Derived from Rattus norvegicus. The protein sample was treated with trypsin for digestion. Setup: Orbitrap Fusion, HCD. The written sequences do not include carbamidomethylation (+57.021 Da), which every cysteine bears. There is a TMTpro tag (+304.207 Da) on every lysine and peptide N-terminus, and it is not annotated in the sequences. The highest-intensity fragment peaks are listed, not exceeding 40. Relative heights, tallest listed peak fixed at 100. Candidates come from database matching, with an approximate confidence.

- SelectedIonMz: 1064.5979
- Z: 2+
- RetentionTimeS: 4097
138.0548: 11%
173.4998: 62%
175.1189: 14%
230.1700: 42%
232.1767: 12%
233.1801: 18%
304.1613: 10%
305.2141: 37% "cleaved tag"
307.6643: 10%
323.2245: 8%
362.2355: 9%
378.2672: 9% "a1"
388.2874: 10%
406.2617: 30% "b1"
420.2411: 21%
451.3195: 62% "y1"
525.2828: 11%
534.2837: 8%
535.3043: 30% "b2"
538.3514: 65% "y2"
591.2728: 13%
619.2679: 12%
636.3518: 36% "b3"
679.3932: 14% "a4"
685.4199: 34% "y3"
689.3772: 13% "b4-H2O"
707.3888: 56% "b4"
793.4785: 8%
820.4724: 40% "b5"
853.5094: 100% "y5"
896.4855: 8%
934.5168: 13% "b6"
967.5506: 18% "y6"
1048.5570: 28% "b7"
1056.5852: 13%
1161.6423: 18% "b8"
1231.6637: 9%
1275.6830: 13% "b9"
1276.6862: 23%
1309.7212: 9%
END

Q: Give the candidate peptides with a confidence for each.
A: TETAINNLNPAFSK (very strong, 99%)